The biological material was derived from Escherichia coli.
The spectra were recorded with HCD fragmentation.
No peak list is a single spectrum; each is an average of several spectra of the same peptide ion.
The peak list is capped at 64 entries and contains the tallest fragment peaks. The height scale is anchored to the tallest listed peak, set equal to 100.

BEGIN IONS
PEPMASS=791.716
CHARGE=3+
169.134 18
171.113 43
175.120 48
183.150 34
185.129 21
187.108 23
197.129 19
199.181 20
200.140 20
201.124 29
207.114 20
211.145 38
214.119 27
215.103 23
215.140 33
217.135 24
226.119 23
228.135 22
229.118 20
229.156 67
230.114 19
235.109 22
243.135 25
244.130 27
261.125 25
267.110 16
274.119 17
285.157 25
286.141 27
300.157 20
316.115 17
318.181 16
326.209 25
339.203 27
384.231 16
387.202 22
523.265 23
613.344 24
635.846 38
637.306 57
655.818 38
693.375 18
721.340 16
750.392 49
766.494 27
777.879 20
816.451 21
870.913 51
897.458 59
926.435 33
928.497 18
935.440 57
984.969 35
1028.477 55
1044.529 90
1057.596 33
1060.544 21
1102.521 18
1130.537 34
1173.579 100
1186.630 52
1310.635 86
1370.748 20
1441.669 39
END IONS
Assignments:
- y1 +R, 175.120
- y4 +GQY, 523.265
- y5 +N, 637.306
- y6 +I, 750.392
- y7 +F, 897.458
- y8 +F, 1044.529
- y9 +E, 1173.579
- y10 +H, 1310.635
- y10²⁺, 655.818
- y11 +M, 1441.669
- y11²⁺, 721.340
- y12²⁺ +L, 777.879
- y14²⁺ +GE, 870.913
- y15²⁺ +E, 935.440
- y16²⁺ +V, 984.969
- y17²⁺ +S, 1028.477
- y19²⁺ +GF, 1130.537
- b2 +LG, 171.113
- b3 +F, 318.181
- y15-H2O²⁺, 926.435
- b4-H2O, 387.202
- internal-SV, 187.108
- internal-IN-CO, 200.140
- internal-VE-CO, 201.124
- internal-FS-CO, 207.114
- internal-EL-CO, 215.140
- internal-IN, 228.135
- internal-VE, 229.118
- internal-FS, 235.109
- internal-EL, 243.135
- internal-HE, 267.110
- internal-ING, 285.157
- internal-VEG, 286.141
- internal-GEL, 300.157
- internal-EGE, 316.115
Top hit: LGFSVEGELMHEFFINGQYR
Match probability: 99%
Explained intensity: 63%; Bonds covered: 16 of 19; Protein match: Spermidine N(1)-acetyltransferase (speG, P0A951); Residues: 138-157; Taxon: Escherichia coli; Order not fixed by the main ion series: G7-E8, G17-Y19